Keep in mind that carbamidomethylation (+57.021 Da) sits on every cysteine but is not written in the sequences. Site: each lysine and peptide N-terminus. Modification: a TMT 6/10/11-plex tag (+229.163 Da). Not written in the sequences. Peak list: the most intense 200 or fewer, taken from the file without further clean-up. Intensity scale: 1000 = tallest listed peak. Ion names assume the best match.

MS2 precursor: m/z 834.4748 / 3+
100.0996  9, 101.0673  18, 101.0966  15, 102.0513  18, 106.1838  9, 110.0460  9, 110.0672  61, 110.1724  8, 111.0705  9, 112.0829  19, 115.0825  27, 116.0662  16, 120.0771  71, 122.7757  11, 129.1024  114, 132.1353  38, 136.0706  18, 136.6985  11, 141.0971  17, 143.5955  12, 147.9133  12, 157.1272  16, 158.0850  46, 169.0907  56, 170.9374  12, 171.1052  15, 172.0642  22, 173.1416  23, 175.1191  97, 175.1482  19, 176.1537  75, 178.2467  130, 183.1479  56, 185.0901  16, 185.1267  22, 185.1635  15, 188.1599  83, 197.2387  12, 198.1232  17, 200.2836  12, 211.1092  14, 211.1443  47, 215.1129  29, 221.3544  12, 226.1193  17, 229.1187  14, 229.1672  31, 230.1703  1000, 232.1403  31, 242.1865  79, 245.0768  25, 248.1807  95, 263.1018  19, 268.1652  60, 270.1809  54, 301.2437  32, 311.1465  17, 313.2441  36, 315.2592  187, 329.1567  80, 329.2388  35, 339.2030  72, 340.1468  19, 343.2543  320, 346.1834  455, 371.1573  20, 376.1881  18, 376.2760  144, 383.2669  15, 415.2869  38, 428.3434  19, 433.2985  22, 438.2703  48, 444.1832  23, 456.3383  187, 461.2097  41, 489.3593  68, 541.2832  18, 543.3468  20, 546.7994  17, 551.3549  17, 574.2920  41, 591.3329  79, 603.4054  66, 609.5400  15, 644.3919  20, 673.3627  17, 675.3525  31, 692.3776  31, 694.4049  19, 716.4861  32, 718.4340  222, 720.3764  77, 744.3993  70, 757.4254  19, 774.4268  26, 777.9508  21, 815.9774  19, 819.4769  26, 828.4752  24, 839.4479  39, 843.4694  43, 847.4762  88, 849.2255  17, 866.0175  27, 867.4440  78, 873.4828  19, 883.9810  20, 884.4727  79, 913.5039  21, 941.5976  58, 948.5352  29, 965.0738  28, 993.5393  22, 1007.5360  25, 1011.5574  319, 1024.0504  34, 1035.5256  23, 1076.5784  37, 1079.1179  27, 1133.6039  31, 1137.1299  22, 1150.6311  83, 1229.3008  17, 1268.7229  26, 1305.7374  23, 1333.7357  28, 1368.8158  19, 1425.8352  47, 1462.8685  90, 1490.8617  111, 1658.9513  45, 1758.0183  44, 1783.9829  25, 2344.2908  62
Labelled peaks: [(175.1191, "y1"), (215.1129, "y2-NH3"), (229.1187, "int(ID)"), (230.1703, "tag ion"), (232.1403, "y2"), (245.0768, "int(DE)"), (263.1018, "int(FD)"), (268.1652, "int(PAV)"), (270.1809, "int(VAV)"), (315.2592, "a1"), (329.1567, "y3-NH3"), (339.2030, "int(PAVA)"), (343.2543, "b1"), (346.1834, "y3"), (376.1881, "int(LFD)"), (383.2669, "int(VAVI)"), (415.2869, "int(GK)"), (428.3434, "a2"), (438.2703, "int(PAVAV)"), (444.1832, "y4-NH3"), (456.3383, "b2"), (461.2097, "y4"), (543.3468, "int(QGK)"), (551.3549, "int(PAVAVI)"), (574.2920, "y5"), (603.4054, "b3"), (644.3919, "int(TQGK)"), (673.3627, "y6"), (718.4340, "b4"), (744.3993, "y7"), (819.4769, "a5"), (828.4752, "precursor-H2O+++"), (843.4694, "y8"), (847.4762, "b5"), (883.9810, "y15-NH3++"), (993.5393, "y10-H2O"), (1011.5574, "y10"), (1076.5784, "b7"), (1133.6039, "b8"), (1368.8158, "y11"), (1425.8352, "y12"), (1462.8685, "a9"), (1490.8617, "b9"), (1658.9513, "b11"), (1758.0183, "b12"), (1783.9829, "y15")]
Candidate peptides:
  LLFDETQGKPAVAVIDNGR: 99%
Elemental formula: C106[13C]8H187N27[15N]2O33; Precursor mass error: -1.2 ppm; Intensity explained: 59%; Protein's organism: Homo sapiens; Observed mass: 2500.403 Da; Order taken from the database: T6-Q7, P10-A11

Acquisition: The origin of the sample is Homo sapiens. Conditions of this sample: material: secretome (cell culture supernatant). Digestion enzyme: trypsin. What were the spectra measured on? Q Exactive.